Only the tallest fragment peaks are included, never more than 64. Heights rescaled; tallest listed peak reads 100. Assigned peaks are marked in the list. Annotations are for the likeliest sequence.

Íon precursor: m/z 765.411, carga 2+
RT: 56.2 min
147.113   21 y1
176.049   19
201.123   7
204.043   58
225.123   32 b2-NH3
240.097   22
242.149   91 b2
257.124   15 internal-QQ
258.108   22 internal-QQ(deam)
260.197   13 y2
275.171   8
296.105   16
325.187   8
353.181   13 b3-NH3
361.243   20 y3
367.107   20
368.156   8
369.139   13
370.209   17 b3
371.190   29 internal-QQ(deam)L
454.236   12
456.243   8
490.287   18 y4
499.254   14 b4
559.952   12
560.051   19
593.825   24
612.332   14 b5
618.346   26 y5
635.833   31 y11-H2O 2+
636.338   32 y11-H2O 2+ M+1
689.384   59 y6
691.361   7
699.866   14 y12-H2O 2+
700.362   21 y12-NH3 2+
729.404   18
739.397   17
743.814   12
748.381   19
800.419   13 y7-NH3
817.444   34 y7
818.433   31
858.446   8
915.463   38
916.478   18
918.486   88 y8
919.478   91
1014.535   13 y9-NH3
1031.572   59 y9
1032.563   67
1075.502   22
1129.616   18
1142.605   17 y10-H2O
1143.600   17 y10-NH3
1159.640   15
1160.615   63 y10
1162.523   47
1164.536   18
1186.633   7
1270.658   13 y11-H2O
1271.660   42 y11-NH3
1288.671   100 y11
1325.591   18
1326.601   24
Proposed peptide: LQQQ(deam)LTQAQETLK
P(correct): 90%
Next best: LQQ(deam)QLTQAQETLK (prob. 10%)
Mods: deamidation on Q4
Bonds covered: 11 of 12
Species: Homo sapiens
Precursor neutral mass: 1528.807 Da
Residues the ladder does not order: L1-Q2

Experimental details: Organism of origin: Homo sapiens. Sample details: strain: NB4; material: cells; medium: RPMI-1640; method: label-free nanoLC-MS/MS, Q Exactive, Top10 HCD. The digestion used trypsin. Dissociation method: HCD.